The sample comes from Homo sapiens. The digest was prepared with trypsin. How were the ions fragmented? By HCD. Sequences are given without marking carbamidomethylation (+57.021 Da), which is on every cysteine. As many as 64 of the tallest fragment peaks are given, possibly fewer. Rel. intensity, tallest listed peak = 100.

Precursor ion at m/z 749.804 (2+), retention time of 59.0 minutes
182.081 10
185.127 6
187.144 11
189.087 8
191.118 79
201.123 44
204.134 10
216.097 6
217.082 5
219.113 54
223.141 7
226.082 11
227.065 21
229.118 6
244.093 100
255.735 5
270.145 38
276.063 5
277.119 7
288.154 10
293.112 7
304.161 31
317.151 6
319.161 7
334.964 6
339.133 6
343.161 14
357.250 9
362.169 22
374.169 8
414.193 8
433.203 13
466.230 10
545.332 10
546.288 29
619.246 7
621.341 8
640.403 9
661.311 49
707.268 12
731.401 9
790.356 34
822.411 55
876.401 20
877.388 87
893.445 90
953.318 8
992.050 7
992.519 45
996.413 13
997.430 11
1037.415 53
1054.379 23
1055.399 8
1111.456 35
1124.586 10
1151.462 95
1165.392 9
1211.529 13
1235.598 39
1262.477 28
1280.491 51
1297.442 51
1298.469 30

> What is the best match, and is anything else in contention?
AFENCSEDLQ(+0.98)ER
Estimated probability: 99%

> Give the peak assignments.
y_2+: 304.161
y_3+: 433.203
y_4+: 546.288
y_5+: 661.311
y_6+: 790.356
y_7+: 877.388
y_8+: 1037.415
y_9+: 1151.462
y_10+: 1280.491
b_2+: 219.113
a_2+: 191.118

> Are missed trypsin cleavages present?
No site was missed.